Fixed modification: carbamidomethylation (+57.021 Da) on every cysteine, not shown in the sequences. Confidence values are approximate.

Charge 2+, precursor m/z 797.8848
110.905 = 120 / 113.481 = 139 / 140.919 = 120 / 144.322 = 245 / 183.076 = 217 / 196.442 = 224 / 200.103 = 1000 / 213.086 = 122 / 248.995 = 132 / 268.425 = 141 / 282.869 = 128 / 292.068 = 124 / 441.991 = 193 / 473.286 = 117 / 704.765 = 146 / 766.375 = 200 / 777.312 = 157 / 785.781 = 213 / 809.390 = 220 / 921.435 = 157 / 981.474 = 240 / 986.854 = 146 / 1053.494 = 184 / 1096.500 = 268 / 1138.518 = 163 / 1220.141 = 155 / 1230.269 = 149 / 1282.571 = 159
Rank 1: AQIWDTAGQER(cit)YR, 70%; else AQIWDTAGQ(deam)ERYR, 15%; else AQIWDTAGQERYR(cit), 5%
Too few site-determining ions to place the modification firmly.
Peak annotations (first sequence):
809.390  y6
981.474  y8 +TA
1096.500  y9 +D
1282.571  y10 +W
200.103  b2 +AQ
183.076  b2-NH3

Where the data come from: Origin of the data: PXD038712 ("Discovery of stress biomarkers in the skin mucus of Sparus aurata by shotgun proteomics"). The analysed material came from Sparus aurata. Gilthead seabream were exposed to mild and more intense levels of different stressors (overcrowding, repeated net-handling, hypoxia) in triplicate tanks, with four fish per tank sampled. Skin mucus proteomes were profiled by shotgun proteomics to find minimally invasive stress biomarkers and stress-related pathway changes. Sample details: material: skin mucus; treatment: hypoxia. Enzymatic digestion was performed using trypsin. The data come from Q Exactive.